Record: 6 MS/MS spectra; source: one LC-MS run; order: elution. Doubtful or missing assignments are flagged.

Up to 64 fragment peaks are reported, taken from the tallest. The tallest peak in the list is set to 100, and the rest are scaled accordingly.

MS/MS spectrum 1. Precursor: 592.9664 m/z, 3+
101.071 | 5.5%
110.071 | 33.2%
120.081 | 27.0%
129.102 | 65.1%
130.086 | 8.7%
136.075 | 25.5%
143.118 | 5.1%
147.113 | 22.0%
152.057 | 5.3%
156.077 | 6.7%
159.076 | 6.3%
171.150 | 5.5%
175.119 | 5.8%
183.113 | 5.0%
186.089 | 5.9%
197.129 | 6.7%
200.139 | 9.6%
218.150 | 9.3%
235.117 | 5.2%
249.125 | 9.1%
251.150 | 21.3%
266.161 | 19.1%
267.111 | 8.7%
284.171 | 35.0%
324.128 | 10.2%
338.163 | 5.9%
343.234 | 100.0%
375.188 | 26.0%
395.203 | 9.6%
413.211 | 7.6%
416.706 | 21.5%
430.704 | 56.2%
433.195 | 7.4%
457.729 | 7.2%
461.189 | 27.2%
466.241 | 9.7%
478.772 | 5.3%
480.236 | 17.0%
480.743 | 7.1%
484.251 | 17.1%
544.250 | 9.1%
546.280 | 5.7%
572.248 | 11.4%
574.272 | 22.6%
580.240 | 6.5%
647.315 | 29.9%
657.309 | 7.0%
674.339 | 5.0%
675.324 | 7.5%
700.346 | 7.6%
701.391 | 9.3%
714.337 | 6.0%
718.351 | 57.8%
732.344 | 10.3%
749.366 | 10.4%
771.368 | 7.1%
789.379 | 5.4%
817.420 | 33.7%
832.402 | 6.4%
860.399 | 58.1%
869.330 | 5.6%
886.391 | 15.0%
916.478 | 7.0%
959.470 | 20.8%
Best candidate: DAHHITGQVVAYAEHK at M+1
Reliability: very high
Next best: none
Formula: C78H118N24O24 | Protein match: Argininosuccinate lyase (argH, A0ABN0BCI1) | Order not shown by the fragments: D1-H3
Ion assignments: 101.071 (imm(Q)) | 110.071 (imm(H)) | 129.102 (y1-H2O) | 130.086 (y1-NH3) | 136.075 (imm(Y)) | 147.113 (y1) | 159.076 (a2) | 186.089 (internal GQ) | 251.150 (internal HI) | 266.161 (y2-H2O) | 267.111 (internal EH) | 284.171 (y2) | 324.128 (b3) | 338.163 (b6++) | 395.203 (y3-H2O) | 413.211 (y3) | 430.704 (b8++) | 433.195 (a4) | 461.189 (b4) | 466.241 (y4-H2O) | 480.236 (b9++) | 484.251 (y4) | 546.280 (a5) | 574.272 (b5) | 647.315 (y5) | 657.309 (b6-H2O) | 675.324 (b6) | 700.346 (y6-H2O) | 714.337 (b7-H2O) | 718.351 (y6) | 732.344 (b7) | 817.420 (y7) | 832.402 (a8) | 860.399 (b8) | 959.470 (b9)

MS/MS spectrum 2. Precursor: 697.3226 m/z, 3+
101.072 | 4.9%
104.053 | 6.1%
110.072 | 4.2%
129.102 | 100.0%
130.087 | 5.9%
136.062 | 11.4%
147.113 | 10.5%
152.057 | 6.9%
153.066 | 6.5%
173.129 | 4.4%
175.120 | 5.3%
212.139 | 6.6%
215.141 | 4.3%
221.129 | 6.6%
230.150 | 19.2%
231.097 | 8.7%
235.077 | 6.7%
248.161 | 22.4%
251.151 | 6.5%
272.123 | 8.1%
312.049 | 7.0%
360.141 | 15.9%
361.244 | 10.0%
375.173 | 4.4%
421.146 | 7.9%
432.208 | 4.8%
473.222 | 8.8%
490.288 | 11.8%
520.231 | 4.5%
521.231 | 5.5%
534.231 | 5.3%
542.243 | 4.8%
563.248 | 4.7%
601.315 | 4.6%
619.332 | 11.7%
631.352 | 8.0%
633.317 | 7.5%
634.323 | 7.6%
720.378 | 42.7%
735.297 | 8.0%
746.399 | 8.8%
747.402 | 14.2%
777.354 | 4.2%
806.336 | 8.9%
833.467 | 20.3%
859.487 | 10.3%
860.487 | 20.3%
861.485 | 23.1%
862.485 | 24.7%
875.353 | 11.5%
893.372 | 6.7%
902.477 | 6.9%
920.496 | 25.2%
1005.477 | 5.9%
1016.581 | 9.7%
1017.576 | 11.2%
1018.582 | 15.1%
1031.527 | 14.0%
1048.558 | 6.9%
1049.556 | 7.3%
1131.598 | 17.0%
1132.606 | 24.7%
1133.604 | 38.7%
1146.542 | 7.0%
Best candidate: TKSDMGDASM(ox)QSITEEITK at M+2
Reliability: very high
Next best: none
Formula: C83H142N22O36S2 | Order not shown by the fragments: T1-K2, S3-D4, G6-D7
Ion assignments: 101.072 (imm(Q)) | 104.053 (imm(M)) | 129.102 (y1-H2O) | 130.087 (y1-NH3) | 147.113 (y1) | 212.139 (b2-H2O) | 230.150 (b2) | 248.161 (y2) | 360.141 (internal TEE) | 361.244 (y3) | 432.208 (b4) | 473.222 (internal ITEE) | 490.288 (y4) | 563.248 (b5) | 601.315 (y5-H2O) | 619.332 (y5) | 720.378 (y6) | 735.297 (b7) | 806.336 (b8) | 833.467 (y7) | 875.353 (b9-H2O) | 893.372 (b9) | 902.477 (y8-H2O) | 920.496 (y8) | 1031.527 (y9-NH3) | 1048.558 (y9) | 1049.556 (y9 M+1)

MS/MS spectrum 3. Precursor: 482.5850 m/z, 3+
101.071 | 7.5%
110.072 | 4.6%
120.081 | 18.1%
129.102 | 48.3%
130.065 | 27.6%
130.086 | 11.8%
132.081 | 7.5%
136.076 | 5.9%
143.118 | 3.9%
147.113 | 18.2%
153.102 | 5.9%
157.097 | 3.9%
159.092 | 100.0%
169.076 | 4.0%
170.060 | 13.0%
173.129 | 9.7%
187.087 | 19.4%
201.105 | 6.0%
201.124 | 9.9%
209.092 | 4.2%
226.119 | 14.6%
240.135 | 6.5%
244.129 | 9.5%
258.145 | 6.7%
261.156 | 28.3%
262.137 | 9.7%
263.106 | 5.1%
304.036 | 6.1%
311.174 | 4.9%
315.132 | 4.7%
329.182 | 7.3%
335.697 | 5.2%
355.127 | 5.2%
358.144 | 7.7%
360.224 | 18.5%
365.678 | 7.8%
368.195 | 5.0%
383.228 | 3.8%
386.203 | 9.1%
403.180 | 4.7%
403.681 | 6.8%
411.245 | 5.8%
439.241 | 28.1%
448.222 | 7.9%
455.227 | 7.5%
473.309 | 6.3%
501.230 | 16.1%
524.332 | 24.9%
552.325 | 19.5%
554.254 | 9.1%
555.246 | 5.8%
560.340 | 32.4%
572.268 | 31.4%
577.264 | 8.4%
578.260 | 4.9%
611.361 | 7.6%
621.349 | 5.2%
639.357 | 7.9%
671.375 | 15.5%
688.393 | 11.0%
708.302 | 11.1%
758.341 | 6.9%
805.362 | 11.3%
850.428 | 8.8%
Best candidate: KEQN(deam)AWQSLVNK
Reliability: very high
Next best: none
Formula: C63H100N18O21 | Protein match: Small ribosomal subunit protein bS6 (rpsF, A0AAI8MLE7) | Order not shown by the fragments: K1-E2
Ion assignments: 101.071 (imm(Q)) | 129.102 (y1-H2O) | 130.086 (y1-NH3) | 147.113 (y1) | 159.092 (imm(W)) | 173.129 (internal SL-CO) | 201.124 (internal SL) | 240.135 (b2-H2O) | 244.129 (y2-NH3) | 258.145 (b2) | 261.156 (y2) | 311.174 (internal QSL-H2O) | 315.132 (internal QN(deam)A) | 329.182 (internal QSL) | 335.697 (y6-H2O++) | 360.224 (y3) | 368.195 (b3-H2O) | 386.203 (b3) | 473.309 (y4) | 501.230 (b4) | 554.254 (b5-H2O) | 555.246 (b5-NH3) | 560.340 (y5) | 572.268 (b5) | 671.375 (y6-NH3) | 688.393 (y6) | 758.341 (b6)

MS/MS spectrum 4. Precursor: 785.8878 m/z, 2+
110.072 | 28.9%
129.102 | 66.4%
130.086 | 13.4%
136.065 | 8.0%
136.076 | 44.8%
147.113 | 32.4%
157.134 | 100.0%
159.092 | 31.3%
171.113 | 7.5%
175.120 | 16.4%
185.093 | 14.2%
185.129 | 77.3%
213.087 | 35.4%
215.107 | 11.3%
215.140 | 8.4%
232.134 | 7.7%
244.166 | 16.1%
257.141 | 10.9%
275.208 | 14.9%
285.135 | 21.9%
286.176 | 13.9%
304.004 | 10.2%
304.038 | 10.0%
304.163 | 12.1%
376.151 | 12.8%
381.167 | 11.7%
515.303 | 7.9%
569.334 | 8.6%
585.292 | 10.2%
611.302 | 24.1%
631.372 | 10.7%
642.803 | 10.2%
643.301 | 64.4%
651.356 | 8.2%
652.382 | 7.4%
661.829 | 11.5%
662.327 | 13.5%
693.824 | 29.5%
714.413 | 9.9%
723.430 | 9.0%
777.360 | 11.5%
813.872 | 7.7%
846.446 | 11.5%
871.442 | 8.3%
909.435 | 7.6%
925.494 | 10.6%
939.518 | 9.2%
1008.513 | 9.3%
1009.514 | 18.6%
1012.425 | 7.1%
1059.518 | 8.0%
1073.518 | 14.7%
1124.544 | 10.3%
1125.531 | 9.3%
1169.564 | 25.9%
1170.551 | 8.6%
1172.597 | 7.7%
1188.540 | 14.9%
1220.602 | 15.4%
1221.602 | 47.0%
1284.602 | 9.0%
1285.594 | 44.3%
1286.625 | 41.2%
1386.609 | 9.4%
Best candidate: AITPDYMM(ox)N(deam)ELKK
Reliability: moderate
Next best: AITPDYM(ox)MNELKK at M+1 [very low]; AITPDYMM(ox)NELKK at M+1 [very low]
Ion assignments (best match): 129.102 (y1-H2O) | 130.086 (y1-NH3) | 136.076 (imm(Y)) | 147.113 (y1) | 157.134 (a2) | 185.129 (b2) | 275.208 (y2) | 286.176 (b3) | 376.151 (internal PDY) | 611.302 (y10-CH4SO++) | 643.301 (y10++) | 693.824 (y11++) | 777.360 (precursor-NH3++) | 846.446 (y7-CH4SO) | 1009.514 (y8-CH4SO) | 1073.518 (y8) | 1188.540 (y9) | 1285.594 (y10) | 1386.609 (y11)

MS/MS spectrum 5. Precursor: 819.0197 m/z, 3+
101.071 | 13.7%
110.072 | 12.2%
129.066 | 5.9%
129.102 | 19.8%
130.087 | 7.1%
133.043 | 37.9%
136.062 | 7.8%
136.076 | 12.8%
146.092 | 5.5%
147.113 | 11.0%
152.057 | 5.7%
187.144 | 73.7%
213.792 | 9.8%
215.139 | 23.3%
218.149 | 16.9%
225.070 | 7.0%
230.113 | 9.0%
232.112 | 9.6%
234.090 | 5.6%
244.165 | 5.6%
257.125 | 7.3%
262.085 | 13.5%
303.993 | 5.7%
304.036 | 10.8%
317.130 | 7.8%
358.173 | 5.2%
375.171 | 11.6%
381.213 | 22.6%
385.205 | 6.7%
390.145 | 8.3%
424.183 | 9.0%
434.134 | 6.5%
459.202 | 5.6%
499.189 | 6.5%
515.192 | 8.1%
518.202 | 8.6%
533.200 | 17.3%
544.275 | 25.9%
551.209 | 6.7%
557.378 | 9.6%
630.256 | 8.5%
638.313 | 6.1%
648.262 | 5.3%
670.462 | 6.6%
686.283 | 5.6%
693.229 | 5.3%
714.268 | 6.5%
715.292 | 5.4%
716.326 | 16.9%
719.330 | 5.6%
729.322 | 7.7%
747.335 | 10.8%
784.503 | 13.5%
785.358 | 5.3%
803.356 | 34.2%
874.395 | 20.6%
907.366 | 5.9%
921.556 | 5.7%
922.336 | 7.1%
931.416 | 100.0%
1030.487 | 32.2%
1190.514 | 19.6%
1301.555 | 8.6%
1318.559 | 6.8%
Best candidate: TIC(cam)TN(deam)GVC(cam)TQQC(cam)VGASGDYYAK at M+1
Reliability: high
Next best: none
Formula: C100H156N28O38S3 | Protein match: Lipoprotein (HCBAA847_1293, A0AAI8MN21) | Order not shown by the fragments: T1-I2, T4-G6, T9-Q11, G17-D18
Ion assignments: 101.071 (imm(Q)) | 129.066 (internal GA) | 129.102 (y1-H2O) | 130.087 (y1-NH3) | 133.043 (imm(C(cam))) | 136.076 (imm(Y)) | 147.113 (y1) | 187.144 (a2) | 215.139 (b2) | 218.149 (y2) | 230.113 (internal TQ) | 234.090 (internal C(cam)T-CO) | 257.125 (internal QQ) | 262.085 (internal C(cam)T) | 317.130 (internal GVC(cam)) | 358.173 (internal TQQ) | 375.171 (b3) | 381.213 (y3) | 390.145 (internal C(cam)TQ) | 434.134 (internal C(cam)TN(deam)G) | 518.202 (internal C(cam)TQQ) | 544.275 (y4) | 630.256 (b6-H2O) | 648.262 (b6) | 716.326 (y6) | 729.322 (b7-H2O) | 747.335 (b7) | 803.356 (y7) | 874.395 (y8) | 907.366 (b8) | 931.416 (y9) | 1030.487 (y10) | 1190.514 (y11) | 1301.555 (y12-NH3)

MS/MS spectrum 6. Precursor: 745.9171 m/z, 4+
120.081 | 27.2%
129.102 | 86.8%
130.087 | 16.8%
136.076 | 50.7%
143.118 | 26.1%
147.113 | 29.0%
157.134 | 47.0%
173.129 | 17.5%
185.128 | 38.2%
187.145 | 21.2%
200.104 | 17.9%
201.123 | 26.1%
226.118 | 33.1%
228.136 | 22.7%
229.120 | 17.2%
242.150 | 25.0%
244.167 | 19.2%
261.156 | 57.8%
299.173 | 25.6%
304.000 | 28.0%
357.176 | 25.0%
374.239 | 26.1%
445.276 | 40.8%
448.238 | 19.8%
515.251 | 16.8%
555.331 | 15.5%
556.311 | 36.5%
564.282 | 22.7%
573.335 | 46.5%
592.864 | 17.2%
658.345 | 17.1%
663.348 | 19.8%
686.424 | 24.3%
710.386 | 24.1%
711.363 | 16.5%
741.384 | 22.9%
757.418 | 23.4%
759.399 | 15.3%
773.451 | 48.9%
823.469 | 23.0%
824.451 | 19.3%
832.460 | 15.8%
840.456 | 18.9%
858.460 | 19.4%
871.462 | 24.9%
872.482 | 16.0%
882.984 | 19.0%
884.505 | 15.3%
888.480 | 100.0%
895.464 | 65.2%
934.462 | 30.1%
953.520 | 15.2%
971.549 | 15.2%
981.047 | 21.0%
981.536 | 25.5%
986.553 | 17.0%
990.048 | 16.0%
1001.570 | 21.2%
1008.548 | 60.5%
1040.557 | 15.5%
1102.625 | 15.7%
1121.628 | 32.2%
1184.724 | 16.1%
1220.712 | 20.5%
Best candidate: AINPQKNEIIVGTKEELTIDSIQALNK at M+1
Reliability: very high
Next best: none
Formula: C130H223N35O44 | Protein match: tRNA-specific 2-thiouridylase MnmA (mnmA, A0AAI8MPF5) | Order not shown by the fragments: A1-I2, P4-E8, G12-E16
Ion assignments: 129.102 (y1-H2O) | 130.087 (y1-NH3) | 147.113 (y1) | 157.134 (a2) | 173.129 (internal SI-CO) | 185.128 (b2) | 200.104 (internal QA) | 201.123 (internal SI) | 226.118 (internal PQ) | 228.136 (internal IN) | 229.120 (internal ID) | 242.150 (internal IQ) | 261.156 (y2) | 299.173 (b3) | 357.176 (internal NEI) | 374.239 (y3) | 445.276 (y4) | 448.238 (b8++) | 556.311 (y5-NH3) | 573.335 (y5) | 686.424 (y6) | 710.386 (internal PQKNEI) | 773.451 (y7) | 871.462 (y8-NH3) | 882.984 (b16++) | 888.480 (y8) | 895.464 (b8) | 981.047 (b18-H2O++) | 981.536 (b18-NH3++) | 986.553 (y18++) | 990.048 (b18++) | 1001.570 (y9) | 1008.548 (b9) | 1102.625 (y10) | 1121.628 (b10) | 1220.712 (b11)

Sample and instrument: The sample material stems from Helicobacter cinaedi CCUG 18818 = ATCC BAA-847. Bacterial cells lysed in SDS/urea, reduced with DTT, alkylated with iodoacetamide, trypsin digested, StageTip desalted; nanoLC on 50 cm C18 column, Q Exactive HF-X DDA top-15 HCD; Mascot and X! Tandem search. The sample: strain: ATCC BAA-847. enzyme=trypsin.